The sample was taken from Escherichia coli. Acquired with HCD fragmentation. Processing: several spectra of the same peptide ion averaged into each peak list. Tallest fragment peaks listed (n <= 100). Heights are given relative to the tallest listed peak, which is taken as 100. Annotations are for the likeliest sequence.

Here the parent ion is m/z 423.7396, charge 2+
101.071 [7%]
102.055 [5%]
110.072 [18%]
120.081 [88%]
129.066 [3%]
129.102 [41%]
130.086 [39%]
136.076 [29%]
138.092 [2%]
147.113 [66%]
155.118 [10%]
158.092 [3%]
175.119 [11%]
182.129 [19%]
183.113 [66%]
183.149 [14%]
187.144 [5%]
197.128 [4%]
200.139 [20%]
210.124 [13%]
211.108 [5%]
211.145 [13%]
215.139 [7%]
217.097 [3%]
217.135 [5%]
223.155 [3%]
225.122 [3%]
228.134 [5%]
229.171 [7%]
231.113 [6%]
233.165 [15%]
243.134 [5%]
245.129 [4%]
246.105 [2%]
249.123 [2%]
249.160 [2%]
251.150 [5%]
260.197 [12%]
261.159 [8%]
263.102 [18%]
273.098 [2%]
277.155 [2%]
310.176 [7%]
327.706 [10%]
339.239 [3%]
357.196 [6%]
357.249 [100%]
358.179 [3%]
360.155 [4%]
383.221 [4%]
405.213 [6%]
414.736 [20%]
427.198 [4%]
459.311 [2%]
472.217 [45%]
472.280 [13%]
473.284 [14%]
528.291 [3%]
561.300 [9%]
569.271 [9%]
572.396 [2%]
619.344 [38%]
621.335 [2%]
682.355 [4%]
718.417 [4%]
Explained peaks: 147.11 y1; 260.20 y2; 357.25 y3; 472.28 y4; 619.34 y5; 310.18 y5 2+; 718.42 y6; 228.13 b2; 129.10 y1-H2O; 130.09 y1-NH3; 339.24 y3-H2O; 210.12 b2-H2O; 211.11 b2-NH3; 357.20 b3-H2O; 358.18 b3-NH3; 472.22 b4-H2O; 569.27 b5-H2O; 682.36 b6-H2O; 101.07 a1; 200.14 a2; 414.74 p-H2O 2+; 183.15 int PL-CO; 211.15 int PL; 263.10 int FD; 360.16 int FDP; 120.08 immonium F
Proposed peptide: QVFDPLK
Estimated confidence: high, 99%
Elemental formula: C40H63N9O11
Explained intensity: 66%
Cleavages seen: 6 of 6
Order taken from the database: none